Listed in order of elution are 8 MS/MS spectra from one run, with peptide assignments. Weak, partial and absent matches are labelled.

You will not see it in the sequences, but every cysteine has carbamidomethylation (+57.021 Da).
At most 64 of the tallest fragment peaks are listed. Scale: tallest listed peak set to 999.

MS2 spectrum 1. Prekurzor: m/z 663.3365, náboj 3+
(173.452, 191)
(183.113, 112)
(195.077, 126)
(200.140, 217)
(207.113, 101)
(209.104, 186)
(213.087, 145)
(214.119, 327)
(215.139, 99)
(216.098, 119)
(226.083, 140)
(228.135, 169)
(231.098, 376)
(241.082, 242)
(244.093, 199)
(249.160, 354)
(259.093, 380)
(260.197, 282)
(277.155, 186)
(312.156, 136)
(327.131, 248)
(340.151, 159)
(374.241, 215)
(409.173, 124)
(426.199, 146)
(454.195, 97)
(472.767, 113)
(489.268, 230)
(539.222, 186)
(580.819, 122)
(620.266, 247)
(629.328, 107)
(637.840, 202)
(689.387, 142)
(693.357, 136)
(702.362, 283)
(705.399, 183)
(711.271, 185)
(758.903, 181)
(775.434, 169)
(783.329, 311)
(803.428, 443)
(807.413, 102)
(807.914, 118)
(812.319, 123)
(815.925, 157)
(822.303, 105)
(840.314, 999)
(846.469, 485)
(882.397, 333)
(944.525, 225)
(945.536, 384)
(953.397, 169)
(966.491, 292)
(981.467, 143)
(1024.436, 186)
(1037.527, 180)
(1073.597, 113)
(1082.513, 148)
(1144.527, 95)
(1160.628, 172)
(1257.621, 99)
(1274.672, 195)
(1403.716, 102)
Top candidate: EEVNLENSQVATREELK
Assignment confidence: 99%
Chemical formula: C82H138N24O33; Neutral mass: 1986.988 Da; Order not fixed by the main ion series: T12-E15, L16-K17
Assignments: y7 (846.469); y8 (945.536); b2 (259.093); a2 (231.098); y12²⁺ (702.362); y2 (260.197); b2-H2O (241.082); y11²⁺ (637.840); y11 (1274.672); y13²⁺ (758.903); y10 (1160.628); y6 (775.434); b3-H2O (340.151); y14²⁺ (815.925); y12-H2O²⁺ (693.357); y10²⁺ (580.819); y14-NH3²⁺ 13C (807.914); y9 (1073.597); y11-NH3²⁺ (629.328); y12 (1403.716); y14-NH3²⁺ (807.413); b4-H2O (454.195)

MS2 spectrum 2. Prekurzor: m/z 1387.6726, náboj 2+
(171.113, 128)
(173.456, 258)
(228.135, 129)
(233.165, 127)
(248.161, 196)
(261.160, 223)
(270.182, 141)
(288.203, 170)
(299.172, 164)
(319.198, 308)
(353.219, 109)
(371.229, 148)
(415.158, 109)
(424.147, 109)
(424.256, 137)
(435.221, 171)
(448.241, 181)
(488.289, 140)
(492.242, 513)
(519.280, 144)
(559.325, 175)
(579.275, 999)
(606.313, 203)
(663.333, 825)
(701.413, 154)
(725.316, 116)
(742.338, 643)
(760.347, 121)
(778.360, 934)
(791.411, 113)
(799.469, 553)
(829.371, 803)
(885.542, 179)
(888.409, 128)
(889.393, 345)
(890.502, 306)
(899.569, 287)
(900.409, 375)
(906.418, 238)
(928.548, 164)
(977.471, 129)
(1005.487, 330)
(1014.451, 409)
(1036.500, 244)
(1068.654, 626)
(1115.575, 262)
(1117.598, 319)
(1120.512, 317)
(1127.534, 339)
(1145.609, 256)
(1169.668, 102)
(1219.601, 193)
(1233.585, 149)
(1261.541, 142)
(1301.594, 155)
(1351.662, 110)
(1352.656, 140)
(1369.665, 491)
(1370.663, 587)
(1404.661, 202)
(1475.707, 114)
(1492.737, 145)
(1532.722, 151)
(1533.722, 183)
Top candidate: GIVTANDGQGTNLGAGNIDVQN[+0.9840]GSAEATK with an M+1 precursor
Assignment confidence: 90%
Chemical formula: C112H185N35O47; Neutral mass: 2773.331 Da (M+1 peak); Order not fixed by the main ion series: G1-I2, A5-L13, G16-I18, T28-K29
Assignments: y8 (778.360); y7 (663.333); b15 13C (1370.663); b15 (1369.665); y9-NH3 (889.393); y10 (1005.487); y11 (1120.512); y3 (319.198); y9 (906.418); y6 (606.313); y14 (1404.661); y2 (248.161); y16 13C (1533.722); y4 (448.241); int. LGAG (299.172); y16 (1532.722); b4 (371.229); y5 (519.280); b3 (270.182); b15-NH3 (1352.656); b5-H2O (424.256); y9-H2O (888.409); b2 (171.113); y8-H2O (760.347); y15 (1475.707); b15-H2O (1351.662); int. NDGQ (415.158); b4-H2O (353.219)

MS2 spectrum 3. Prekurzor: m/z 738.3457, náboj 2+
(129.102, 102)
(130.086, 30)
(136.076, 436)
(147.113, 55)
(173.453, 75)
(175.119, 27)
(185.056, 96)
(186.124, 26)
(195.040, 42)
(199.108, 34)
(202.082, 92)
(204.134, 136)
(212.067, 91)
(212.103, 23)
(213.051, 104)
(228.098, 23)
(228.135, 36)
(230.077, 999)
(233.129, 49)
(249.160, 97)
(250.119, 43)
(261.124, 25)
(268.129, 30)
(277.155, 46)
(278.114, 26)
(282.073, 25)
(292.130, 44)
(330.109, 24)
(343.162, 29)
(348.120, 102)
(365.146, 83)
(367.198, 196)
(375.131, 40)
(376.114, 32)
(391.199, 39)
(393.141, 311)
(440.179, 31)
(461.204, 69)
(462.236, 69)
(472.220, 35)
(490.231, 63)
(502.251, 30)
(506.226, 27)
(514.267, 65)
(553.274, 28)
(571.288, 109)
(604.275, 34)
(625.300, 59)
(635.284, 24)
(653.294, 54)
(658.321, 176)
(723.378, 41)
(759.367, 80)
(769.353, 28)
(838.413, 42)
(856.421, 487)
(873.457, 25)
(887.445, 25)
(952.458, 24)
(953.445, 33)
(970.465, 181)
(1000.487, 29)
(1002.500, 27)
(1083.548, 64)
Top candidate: N[+0.9840]NYLNPTSGFYGK
Assignment confidence: 55%
Lower-ranked matches: NN[+0.9840]YLNPTSGFYGK (45%)
The peaks do not settle the modification site.
Neutral mass: 1474.677 Da
Assignments (best match): b2 (230.077); y8 (856.421); imm(Y) (136.076); b3 (393.141); y3 (367.198); y9 (970.465); y6 (658.321); y2 (204.134); y5 (571.288); b2-NH3 (213.051); y1-H2O (129.102); int. YL-CO (249.160); a2 (202.082); b2-H2O (212.067); a3 (365.146); y7 (759.367); y4 (514.267); y10 (1083.548); int. PTSGF (490.231); y1 (147.113); int. PTSGFY (653.294); int. YL (277.155); int. SGF (292.130); int. NY-CO (250.119); y8-H2O (838.413); b3-H2O (375.131); int. NYL (391.199); int. LN (228.135); int. PT (199.108); y9-NH3 (953.445); b3-NH3 (376.114); y1-NH3 (130.086); int. PTSG (343.162); b4 (506.226); int. NY (278.114); y2-H2O (186.124); y9-H2O (952.458); int. NP (212.103)

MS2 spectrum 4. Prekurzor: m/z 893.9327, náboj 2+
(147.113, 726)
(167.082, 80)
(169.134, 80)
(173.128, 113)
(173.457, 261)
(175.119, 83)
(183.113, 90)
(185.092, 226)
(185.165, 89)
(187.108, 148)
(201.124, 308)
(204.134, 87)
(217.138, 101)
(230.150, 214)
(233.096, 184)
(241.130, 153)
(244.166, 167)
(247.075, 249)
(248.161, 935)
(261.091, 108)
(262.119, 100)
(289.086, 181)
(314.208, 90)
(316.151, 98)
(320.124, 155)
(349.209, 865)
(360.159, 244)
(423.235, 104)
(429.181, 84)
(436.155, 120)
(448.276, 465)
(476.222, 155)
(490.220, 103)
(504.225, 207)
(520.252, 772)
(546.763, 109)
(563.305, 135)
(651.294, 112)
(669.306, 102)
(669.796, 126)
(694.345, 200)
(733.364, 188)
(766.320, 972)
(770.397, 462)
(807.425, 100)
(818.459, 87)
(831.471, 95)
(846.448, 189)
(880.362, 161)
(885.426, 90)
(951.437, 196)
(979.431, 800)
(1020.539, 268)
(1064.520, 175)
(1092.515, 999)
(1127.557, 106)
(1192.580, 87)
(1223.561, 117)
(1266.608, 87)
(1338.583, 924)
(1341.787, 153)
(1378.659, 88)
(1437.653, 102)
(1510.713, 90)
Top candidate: MDTRFN[+0.9840]GGVIMDVTTK with an M+1 precursor
Assignment confidence: 90%
Chemical formula: C75H124N20O26S2; Neutral mass: 1785.851 Da (M+1 peak); Order not fixed by the main ion series: M1-D2, T3-R4
Assignments: b10 (1092.515); b6 (766.320); y2 (248.161); b12 (1338.583); y3 (349.209); b9 (979.431); int. DTRF (520.252); y1 (147.113); y4 (448.276); y14²⁺ (770.397); int. VT (201.124); y10 (1020.539); b2 (247.075); int. IMD (360.159); y2-H2O (230.150); b4 (504.225); y6 (694.345); a9 (951.437); a10 (1064.520); b8 (880.362); int. RFN[+0.9840]G (476.222); a3 (320.124); y5 (563.305); b12²⁺ (669.796); b11 (1223.561); int. VT-CO (173.128); b5 (651.294); b10²⁺ (546.763); b9²⁺ (490.220); b13 (1437.653); y7 (807.425); int. DVT (316.151); int. VT-H2O (183.113)

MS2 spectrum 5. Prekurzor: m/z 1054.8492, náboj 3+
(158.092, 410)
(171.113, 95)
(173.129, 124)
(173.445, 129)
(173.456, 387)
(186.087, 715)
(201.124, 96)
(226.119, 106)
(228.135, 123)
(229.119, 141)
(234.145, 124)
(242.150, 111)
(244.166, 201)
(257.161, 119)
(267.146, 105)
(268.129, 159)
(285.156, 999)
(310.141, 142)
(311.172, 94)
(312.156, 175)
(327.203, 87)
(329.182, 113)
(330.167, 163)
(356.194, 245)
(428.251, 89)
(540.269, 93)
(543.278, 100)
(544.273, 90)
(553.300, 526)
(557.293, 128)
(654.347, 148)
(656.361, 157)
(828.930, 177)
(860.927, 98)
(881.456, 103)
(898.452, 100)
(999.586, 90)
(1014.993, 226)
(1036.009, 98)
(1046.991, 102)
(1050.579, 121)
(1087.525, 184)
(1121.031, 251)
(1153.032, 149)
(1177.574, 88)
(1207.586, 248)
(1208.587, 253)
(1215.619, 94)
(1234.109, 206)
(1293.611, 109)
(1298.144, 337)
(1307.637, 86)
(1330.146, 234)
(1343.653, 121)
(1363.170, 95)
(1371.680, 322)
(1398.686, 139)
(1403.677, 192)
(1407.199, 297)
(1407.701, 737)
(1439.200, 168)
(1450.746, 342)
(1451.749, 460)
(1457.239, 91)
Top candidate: NAVAFGALLPDQEDRM[+15.9949]HQRDEYLEISK with an M+1 precursor
Assignment confidence: 90%
Chemical formula: C136H213N39O46S; Neutral mass: 3161.526 Da (M+1 peak); Order not fixed by the main ion series: N1-A2, G6-L9, P10-D11, Q12-D14, R15-D20, E21-I25, S26-K27
Assignments: b3 (285.156); y24-CH4SO²⁺ 13C (1407.701); b2 (186.087); a2 (158.092); y22-CH4SO²⁺ (1298.144); y23-CH4SO²⁺ (1371.680); y24-CH4SO²⁺ (1407.199); y18-CH4SO²⁺ (1121.031); b4 (356.194); y22²⁺ (1330.146); y16-CH4SO²⁺ (1014.993); y23²⁺ (1403.677); y13-CH4SO²⁺ (828.930); int. EIS-H2O (312.156); y24²⁺ (1439.200); int. EIS (330.167); b3-NH3 (268.129); y18²⁺ (1153.032); y2 (234.145); a3 (257.161); int. AVA (242.150); b3-H2O (267.146); y7 (881.456); y16²⁺ (1046.991); y13²⁺ (860.927)

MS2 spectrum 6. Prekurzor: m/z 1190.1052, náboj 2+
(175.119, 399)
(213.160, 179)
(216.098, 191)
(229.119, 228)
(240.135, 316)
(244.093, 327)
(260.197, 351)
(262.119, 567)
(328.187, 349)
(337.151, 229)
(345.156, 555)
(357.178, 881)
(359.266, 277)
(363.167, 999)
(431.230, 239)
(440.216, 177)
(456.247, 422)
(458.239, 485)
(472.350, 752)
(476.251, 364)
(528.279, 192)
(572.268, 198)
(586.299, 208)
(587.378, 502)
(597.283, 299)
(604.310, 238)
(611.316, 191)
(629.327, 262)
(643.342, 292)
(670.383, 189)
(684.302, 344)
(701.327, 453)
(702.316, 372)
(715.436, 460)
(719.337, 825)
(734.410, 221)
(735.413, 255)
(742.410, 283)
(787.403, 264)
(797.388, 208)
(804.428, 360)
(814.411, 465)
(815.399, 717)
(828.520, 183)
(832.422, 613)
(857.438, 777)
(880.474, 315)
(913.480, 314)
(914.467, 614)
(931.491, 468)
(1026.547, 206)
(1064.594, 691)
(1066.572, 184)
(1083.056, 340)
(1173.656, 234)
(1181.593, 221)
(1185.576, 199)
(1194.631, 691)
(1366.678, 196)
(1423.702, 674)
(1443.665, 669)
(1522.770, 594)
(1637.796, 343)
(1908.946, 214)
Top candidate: no peptide assigned
Neutral mass: 2378.196 Da

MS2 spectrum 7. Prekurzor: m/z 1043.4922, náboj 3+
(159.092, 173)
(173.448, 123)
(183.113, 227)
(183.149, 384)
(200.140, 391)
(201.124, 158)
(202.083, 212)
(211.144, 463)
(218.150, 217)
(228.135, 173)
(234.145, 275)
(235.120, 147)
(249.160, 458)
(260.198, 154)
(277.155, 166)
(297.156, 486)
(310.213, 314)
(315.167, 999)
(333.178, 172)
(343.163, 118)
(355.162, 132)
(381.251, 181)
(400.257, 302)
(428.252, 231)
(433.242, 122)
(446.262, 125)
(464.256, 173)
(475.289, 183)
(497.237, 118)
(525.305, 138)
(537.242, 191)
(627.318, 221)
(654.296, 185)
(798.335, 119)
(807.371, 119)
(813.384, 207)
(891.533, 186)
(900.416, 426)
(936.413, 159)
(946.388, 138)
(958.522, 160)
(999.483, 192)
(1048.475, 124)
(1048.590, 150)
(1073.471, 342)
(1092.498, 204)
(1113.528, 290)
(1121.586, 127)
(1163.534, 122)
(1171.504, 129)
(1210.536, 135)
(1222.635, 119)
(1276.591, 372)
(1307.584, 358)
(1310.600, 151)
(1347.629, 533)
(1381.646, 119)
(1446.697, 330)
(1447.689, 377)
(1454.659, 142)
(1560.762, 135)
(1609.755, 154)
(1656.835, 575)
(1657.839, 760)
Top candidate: YLGDSFDIHGGGLDLIFPHHENEMAQSK with an M+1 precursor
Assignment confidence: 90%
Chemical formula: C139H203N37O44S; Neutral mass: 3127.455 Da (M+1 peak); Order not fixed by the main ion series: Y1-L2, G3-D7, I8-H9, G10-I16, N22-M24, A25-Q26, S27-K28
Assignments: a2 (249.160); y11 (1307.584); y9 (1073.471); y2 (234.145); y9²⁺ (537.242); y11²⁺ (654.296); int. GGL (228.135); b2 (277.155); y8 (936.413); y12 (1454.659); y10 (1210.536); b9 (1048.475); y4 (433.242); b7 (798.335); y7 (807.371); int. GGLD (343.163)

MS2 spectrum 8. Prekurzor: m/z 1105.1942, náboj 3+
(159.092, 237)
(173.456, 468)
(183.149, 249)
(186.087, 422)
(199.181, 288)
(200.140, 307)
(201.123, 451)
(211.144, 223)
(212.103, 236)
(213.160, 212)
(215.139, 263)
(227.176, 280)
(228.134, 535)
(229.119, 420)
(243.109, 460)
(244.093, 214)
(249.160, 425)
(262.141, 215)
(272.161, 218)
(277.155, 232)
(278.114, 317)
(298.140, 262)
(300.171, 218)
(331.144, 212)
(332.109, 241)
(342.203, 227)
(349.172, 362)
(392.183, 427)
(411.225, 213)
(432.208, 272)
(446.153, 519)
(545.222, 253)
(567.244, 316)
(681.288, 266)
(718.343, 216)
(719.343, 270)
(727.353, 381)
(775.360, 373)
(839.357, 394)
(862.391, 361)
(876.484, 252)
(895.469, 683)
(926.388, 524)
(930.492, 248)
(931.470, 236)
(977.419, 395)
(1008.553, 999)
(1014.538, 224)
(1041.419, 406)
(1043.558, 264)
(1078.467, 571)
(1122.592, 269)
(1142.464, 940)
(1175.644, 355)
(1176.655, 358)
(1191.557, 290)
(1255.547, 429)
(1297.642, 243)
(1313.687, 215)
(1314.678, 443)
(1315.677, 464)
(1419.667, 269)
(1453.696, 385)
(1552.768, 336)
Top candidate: KAGYNTFLINSEDVYIDLLTDSGTNAM[+15.9949]SDK with an M+2 precursor
Assignment confidence: 99%
Chemical formula: C143H223N35O53S; Neutral mass: 3312.561 Da (M+2 peak); Order not fixed by the main ion series: K1-A2, G3-L8, S11-D13, Y15-L18, G23-T24, A26-M27, D29-K30
Assignments: b9 (1008.553); y11 (1142.464); b8 (895.469); y11-CH4SO (1078.467); y9 (926.388); int. NSED (446.153); y12 (1255.547); int. YID (392.183); y10 (1041.419); y10-CH4SO (977.419); y8 (839.357); b13 (1453.696); b13²⁺ (727.353); y8-CH4SO (775.360); y3 (349.172); y9-CH4SO (862.391); b14 (1552.768); y5 (567.244); b2 (200.140); y12-CH4SO (1191.557); y4-CH4SO (432.208); b10 (1122.592); y14-CH4SO (1419.667); y6 (681.288); int. SED (332.109); int. IDL (342.203); b13-H2O²⁺ (718.343); y2 (262.141)

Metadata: The biological source of the sample is Fusobacterium nucleatum subsp. nucleatum ATCC 23726. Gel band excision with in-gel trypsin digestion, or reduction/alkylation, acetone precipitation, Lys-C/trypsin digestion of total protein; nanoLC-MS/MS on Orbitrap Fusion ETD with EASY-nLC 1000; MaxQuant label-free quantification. Recorded for this sample: strain: ATCC 23726; material: cells; genome: NZ_CP028109.1. Proteolysis: trypsin. Instrument and fragmentation method: Orbitrap Fusion, HCD.